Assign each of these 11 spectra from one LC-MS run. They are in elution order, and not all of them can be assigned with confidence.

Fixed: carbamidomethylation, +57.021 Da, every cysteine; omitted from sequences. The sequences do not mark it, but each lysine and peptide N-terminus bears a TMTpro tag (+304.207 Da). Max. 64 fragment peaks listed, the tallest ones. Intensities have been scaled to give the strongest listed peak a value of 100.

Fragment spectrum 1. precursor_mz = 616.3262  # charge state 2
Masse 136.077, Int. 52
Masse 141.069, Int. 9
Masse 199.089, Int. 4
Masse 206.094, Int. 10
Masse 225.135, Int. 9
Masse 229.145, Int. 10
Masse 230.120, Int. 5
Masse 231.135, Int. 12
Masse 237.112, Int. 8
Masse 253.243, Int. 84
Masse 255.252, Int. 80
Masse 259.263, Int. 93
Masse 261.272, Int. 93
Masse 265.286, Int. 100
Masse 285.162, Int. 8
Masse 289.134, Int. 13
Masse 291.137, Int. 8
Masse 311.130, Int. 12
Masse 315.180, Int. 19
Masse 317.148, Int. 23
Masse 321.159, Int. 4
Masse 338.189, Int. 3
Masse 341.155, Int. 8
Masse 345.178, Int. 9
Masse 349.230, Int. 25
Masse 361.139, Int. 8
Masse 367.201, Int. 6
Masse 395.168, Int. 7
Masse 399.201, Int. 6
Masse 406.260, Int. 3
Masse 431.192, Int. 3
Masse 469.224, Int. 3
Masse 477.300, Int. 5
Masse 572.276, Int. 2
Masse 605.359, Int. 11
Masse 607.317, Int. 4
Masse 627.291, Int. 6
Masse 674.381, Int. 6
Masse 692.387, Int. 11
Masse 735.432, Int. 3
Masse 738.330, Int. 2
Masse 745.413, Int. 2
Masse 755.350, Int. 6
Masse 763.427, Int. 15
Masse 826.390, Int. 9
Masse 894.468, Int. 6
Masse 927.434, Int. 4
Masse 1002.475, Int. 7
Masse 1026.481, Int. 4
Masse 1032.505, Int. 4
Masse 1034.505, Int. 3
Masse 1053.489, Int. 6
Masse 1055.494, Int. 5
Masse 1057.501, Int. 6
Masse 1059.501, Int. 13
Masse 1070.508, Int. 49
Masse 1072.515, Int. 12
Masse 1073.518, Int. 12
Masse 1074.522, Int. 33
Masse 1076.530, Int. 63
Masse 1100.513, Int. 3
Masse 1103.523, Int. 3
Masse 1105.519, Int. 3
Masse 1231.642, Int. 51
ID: TAQSAMYR (highly likely)
Molecular formula: C46[13C]7H87N13[15N]2O16S; Bonds covered: 6 of 7
Identified fragments: 136.077: imm. Y, 1231.642: p, 763.427: b5, 692.387: b4, 605.359: b3, 826.390: y7, 894.468: b6, 755.350: y6, 627.291: y5, 674.381: b4-H2O, 477.300: b2, 321.159: y2-NH3, 607.317: p-H2O++, 469.224: y3, 406.260: b1, 735.432: a5, 745.413: b5-H2O, 738.330: y6-NH3

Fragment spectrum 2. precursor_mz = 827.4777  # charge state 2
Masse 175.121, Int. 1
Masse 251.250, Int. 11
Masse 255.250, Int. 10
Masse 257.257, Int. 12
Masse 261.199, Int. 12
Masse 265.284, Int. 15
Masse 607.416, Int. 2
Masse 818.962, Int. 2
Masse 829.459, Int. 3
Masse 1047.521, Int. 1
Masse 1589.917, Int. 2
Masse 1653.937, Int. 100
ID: QQEELDRK (about even)
Identified fragments: 1653.937: p, 818.962: p-NH3++, 607.416: y2, 1047.521: b6

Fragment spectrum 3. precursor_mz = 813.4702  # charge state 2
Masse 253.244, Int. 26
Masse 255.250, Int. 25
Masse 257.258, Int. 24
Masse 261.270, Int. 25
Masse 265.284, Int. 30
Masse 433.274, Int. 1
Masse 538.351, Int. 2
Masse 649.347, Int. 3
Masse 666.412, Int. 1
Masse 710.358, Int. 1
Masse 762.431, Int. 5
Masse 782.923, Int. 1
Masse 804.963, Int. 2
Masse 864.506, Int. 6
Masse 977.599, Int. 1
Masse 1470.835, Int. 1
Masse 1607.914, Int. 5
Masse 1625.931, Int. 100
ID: QSELPTQSK (highly likely)
Molecular formula: C58[13C]14H122N14[15N]4O23; Bonds covered: 5 of 8
Identified fragments: 1625.931: p, 864.506: y5, 762.431: b4, 649.347: b3, 804.963: p-NH3++, 538.351: y2, 433.274: b1, 666.412: y3, 977.599: y6

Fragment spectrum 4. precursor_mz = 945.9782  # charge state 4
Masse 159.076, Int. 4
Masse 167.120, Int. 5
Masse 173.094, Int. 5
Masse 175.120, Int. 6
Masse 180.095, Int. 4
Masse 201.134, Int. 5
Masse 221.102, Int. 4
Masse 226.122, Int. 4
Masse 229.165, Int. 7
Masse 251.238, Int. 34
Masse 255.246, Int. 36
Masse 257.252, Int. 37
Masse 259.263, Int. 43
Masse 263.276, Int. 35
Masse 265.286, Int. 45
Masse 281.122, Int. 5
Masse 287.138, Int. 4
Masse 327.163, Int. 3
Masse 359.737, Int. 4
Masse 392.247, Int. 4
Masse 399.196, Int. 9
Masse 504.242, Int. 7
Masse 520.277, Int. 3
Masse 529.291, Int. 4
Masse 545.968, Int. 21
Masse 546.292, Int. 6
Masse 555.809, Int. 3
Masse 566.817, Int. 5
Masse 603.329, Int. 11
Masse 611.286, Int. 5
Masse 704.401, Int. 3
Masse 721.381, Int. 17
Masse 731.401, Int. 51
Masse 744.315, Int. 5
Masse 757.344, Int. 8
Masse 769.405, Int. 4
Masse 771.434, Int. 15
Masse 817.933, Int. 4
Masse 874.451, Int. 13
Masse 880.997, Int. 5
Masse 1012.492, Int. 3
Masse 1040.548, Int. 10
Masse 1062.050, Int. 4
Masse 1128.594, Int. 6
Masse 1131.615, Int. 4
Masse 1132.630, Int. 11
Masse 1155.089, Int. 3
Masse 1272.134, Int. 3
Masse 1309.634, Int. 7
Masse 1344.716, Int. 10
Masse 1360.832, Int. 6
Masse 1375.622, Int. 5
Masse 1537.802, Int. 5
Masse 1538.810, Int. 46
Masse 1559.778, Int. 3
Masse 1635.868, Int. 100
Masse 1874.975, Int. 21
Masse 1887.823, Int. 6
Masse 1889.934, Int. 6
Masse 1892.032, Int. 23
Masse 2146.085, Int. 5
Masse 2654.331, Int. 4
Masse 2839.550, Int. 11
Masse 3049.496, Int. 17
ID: SPNQPQTADTQSTGTAQQPPPPDPKPDESR (highly likely)
Molecular formula: C147[13C]14H256N42[15N]4O58; Bonds covered: 12 of 29
Identified fragments: 1635.868: y12, 731.401: b4, 1538.810: y11, 545.968: y12+++, 1874.975: y14-NH3, 721.381: y10++, 1132.630: y7, 1344.716: y9, 1040.548: b7-NH3, 504.242: internal PPPPD, 1128.594: b8, 1889.934: b16, 175.120: y1, 566.817: y7++, 392.247: b1, 1559.778: b12, 1155.089: y19++

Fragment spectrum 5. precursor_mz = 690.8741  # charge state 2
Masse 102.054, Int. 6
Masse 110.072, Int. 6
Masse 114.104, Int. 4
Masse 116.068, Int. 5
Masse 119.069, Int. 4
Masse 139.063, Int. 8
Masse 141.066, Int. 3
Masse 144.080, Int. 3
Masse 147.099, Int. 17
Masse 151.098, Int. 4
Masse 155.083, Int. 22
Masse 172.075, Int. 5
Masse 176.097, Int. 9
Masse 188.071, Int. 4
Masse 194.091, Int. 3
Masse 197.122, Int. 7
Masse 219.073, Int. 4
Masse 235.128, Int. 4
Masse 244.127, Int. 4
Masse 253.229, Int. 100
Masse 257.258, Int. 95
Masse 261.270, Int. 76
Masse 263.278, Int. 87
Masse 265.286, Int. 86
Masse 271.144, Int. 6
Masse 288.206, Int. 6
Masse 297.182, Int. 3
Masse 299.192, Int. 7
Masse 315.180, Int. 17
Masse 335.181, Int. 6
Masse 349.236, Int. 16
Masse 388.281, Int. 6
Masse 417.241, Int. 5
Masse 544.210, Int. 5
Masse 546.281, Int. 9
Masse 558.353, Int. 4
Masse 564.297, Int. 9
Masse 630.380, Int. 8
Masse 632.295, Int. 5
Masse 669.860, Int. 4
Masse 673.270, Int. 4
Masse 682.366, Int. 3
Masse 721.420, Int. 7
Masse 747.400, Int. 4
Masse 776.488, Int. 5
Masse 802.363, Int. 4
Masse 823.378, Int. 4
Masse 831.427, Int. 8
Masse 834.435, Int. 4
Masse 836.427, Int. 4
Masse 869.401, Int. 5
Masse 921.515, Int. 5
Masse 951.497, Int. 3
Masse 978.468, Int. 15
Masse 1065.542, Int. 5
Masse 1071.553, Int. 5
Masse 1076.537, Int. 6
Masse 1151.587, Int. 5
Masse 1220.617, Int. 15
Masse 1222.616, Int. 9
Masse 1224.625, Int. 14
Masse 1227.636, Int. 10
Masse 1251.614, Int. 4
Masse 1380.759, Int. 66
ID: VGPYNEELR (highly likely)
Molecular formula: C55[13C]7H98N14[15N]2O19; Bonds covered: 5 of 8
Identified fragments: 546.281: y4, 721.420: b4, 1076.537: b7-NH3, 102.054: imm. E, 288.206: y2, 417.241: y3, 558.353: b3, 823.378: y6, 682.366: p-NH3++

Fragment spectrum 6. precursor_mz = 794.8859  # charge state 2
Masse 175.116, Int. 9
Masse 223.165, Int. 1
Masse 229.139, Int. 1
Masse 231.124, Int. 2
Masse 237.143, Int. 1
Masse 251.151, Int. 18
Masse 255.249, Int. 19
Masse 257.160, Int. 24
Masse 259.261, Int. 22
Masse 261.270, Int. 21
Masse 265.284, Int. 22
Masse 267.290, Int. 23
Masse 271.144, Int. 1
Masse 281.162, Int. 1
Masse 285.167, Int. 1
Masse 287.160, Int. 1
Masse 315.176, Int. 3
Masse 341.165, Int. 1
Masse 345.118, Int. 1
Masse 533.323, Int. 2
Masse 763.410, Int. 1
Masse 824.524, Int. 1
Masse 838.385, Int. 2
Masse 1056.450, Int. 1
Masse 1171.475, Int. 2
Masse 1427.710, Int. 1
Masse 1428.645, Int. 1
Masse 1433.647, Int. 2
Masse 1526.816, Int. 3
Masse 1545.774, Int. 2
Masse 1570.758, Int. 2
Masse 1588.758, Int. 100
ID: LDSMSTTCVDR (highly likely)
Molecular formula: C57[13C]7H110N16[15N]2O24S2; Bonds covered: 4 of 10
Identified fragments: 1588.758: p, 175.116: y1, 838.385: y7, 533.323: b2, 1171.475: y10, 1056.450: y9

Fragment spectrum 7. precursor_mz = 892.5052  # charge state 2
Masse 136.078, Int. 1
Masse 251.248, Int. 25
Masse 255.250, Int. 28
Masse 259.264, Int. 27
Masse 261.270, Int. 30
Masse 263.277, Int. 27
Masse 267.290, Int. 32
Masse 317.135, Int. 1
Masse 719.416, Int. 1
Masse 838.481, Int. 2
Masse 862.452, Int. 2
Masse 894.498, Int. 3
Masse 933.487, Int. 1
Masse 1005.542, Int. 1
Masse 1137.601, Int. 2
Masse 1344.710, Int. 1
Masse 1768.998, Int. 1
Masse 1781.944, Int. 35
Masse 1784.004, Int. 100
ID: LGNSADALESAK (about even)
Identified fragments: 1784.004: p, 862.452: b6, 933.487: b7

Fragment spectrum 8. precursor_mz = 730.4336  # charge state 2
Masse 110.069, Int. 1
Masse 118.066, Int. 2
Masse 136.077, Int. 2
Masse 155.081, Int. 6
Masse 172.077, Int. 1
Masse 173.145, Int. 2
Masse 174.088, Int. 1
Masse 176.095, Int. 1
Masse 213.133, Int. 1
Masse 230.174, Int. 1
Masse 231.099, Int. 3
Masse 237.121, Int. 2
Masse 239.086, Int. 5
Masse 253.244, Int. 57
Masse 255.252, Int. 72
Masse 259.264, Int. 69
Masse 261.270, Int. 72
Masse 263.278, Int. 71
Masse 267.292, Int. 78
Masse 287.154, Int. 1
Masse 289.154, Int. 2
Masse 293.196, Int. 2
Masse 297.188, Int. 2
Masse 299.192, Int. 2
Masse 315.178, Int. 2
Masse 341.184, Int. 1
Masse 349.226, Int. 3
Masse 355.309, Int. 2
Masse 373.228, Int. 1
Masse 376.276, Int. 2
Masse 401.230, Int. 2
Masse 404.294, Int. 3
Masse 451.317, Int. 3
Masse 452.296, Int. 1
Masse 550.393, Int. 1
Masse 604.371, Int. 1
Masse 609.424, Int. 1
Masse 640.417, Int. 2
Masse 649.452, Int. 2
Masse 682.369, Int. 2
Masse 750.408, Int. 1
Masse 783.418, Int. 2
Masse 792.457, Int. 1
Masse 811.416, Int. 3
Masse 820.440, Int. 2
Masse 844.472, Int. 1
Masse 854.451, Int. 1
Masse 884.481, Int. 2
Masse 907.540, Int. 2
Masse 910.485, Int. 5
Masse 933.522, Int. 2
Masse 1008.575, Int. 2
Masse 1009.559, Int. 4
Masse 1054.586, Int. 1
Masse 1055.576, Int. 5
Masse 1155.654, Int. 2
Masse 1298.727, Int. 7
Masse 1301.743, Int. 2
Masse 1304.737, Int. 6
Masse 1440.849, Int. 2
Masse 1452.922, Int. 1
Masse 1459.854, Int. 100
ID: FTEEVVK (highly likely)
Molecular formula: C55[13C]14H112N10[15N]4O19; Bonds covered: 6 of 6
Identified fragments: 1459.854: p, 910.485: b5, 1009.559: b6, 811.416: b4, 451.317: y1, 682.369: b3, 1008.575: y6, 907.540: y5, 649.452: y3, 783.418: a4, 550.393: y2

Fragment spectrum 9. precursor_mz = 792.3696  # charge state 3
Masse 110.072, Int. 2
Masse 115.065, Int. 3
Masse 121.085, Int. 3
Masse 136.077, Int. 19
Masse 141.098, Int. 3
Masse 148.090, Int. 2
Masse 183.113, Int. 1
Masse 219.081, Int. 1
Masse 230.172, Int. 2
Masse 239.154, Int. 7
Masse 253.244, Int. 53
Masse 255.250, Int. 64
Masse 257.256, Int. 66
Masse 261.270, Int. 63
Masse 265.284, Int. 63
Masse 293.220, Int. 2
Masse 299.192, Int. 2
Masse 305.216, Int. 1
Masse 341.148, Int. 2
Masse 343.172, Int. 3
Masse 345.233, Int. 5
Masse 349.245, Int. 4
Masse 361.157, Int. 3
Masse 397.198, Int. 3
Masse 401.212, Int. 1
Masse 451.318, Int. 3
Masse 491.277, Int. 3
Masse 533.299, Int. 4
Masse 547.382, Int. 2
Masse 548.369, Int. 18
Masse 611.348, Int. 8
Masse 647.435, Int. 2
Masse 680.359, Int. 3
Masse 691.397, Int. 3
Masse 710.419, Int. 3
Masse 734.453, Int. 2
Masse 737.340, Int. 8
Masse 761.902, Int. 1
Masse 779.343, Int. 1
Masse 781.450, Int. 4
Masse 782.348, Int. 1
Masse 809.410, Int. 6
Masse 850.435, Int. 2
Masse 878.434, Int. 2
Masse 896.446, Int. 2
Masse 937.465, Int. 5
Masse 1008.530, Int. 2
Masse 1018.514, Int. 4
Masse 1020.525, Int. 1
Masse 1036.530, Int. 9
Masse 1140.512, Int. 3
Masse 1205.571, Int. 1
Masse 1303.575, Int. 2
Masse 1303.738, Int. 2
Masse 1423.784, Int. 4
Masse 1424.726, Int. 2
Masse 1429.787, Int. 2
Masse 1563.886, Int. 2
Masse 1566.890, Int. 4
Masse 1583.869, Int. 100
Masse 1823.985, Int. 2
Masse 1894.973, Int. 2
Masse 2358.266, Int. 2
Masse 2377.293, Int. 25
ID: NNFESEDYCMAVCK (highly likely)
Molecular formula: C88[13C]14H157N21[15N]4O33S3; Bonds covered: 10 of 13
Identified fragments: 136.077: imm. Y, 611.348: y2, 809.410: b4, 533.299: b2, 781.450: y4, 1140.512: b7, 451.318: y1, 680.359: b3, 710.419: y3, 896.446: b5, 878.434: b5-H2O, 1303.575: b8, 305.216: intact tag
Another precursor seems to contribute: ADMDISVPK [z=2] - 491.277: b2, 548.369: y2, 647.435: y3, 737.340: b4, 937.465: b6, 1036.530: b7

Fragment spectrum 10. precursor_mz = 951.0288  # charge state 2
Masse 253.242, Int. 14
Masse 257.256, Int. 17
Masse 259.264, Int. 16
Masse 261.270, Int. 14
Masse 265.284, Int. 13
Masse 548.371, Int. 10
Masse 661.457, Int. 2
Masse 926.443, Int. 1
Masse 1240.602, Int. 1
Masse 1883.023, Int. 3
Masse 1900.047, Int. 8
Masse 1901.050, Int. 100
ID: ETFEDSNLLPK (highly likely)
Molecular formula: C73[13C]14H139N15[15N]4O27; Bonds covered: 3 of 10
Identified fragments: 1901.050: p, 548.371: y2, 661.457: y3, 926.443: b5, 1240.602: b8

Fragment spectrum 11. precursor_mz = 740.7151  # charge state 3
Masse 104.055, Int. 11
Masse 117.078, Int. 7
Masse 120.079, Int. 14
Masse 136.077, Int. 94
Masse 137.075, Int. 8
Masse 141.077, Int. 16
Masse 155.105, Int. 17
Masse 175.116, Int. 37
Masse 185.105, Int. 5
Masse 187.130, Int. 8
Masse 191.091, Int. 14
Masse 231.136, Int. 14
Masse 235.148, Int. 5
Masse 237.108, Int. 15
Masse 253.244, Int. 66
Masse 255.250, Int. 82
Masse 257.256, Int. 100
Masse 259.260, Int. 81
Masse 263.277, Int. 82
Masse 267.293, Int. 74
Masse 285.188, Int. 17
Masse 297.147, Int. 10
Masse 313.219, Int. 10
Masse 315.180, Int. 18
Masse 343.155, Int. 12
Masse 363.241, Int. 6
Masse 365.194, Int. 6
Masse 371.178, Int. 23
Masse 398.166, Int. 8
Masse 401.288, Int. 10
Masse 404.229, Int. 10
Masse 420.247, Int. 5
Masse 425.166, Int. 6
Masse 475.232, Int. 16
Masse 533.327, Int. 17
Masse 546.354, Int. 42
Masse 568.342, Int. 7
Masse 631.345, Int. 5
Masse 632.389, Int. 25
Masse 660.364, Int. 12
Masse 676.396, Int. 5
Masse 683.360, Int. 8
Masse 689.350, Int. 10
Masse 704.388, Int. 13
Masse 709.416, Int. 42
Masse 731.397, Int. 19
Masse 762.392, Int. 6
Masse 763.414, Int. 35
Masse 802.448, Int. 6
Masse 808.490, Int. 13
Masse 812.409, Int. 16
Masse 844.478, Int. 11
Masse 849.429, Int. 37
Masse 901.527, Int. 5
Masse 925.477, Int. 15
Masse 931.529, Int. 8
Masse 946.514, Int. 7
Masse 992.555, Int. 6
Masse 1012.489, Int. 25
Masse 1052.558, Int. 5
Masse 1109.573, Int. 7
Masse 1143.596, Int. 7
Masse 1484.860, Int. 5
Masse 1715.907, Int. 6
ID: LQYVEDGVYSMQVASAR (almost certain)
Molecular formula: C91[13C]7H155N23[15N]2O31S; Bonds covered: 11 of 16
Identified fragments: 136.077: imm. Y, 546.354: b2, 709.416: b3, 849.429: y8, 175.116: y1, 1012.489: y9, 315.180: y3-H2O, 808.490: b4, 104.055: imm. M, 404.229: y4, 1109.573: b7, 762.392: y7, 631.345: y6, 1052.558: b6

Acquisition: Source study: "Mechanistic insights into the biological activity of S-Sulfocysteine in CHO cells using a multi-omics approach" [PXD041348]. Sample from Cricetulus griseus. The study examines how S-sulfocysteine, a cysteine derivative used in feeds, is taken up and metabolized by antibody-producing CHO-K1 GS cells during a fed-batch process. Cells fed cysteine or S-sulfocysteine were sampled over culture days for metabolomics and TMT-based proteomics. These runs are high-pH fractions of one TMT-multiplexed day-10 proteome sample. For digestion, trypsin was used. Instrument = timsTOF Pro.